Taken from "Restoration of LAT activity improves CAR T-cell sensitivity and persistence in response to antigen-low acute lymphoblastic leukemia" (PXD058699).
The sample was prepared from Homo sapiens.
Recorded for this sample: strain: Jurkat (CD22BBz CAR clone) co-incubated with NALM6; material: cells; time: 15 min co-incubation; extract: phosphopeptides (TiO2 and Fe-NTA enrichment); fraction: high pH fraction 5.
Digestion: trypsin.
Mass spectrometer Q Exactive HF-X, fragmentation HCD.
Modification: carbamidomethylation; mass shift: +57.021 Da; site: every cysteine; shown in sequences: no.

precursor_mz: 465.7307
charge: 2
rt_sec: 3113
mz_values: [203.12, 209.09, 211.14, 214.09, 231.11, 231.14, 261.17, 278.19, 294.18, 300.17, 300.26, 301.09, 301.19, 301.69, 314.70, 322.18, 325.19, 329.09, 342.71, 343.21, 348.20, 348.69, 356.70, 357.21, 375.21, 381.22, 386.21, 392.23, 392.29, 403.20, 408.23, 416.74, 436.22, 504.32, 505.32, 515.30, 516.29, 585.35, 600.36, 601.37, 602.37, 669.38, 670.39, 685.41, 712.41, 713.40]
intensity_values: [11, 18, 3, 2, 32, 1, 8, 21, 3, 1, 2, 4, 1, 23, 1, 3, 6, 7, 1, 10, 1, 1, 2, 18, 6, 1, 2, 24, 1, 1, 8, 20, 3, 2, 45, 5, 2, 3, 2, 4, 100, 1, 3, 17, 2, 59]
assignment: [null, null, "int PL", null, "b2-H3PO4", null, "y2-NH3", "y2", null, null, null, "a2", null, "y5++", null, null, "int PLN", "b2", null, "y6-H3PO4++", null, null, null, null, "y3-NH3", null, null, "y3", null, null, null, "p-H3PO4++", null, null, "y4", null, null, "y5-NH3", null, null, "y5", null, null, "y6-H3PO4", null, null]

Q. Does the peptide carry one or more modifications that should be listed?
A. Yes, report phosphorylation on T2 and a heavy SILAC label on R7.

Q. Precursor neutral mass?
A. 929.447 Da. Working: subtract the proton mass 1.00728 from the m/z, then multiply by 2.

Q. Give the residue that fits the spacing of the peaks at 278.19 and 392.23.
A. The gap comes to 114.04. The residue that fits is asparagine (N), residue mass 114.04.

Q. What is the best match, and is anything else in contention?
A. FT(ph)PLNPR(+6)
Match confidence: 0.99

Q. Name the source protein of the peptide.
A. Spindle and centriole-associated protein 1 (SPICE1, Q8N0Z3), residues 830 to 836.

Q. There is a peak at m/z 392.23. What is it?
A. m/z 392.23 is assigned as y3, that is, the last 3 residues (NPR), charge 1+.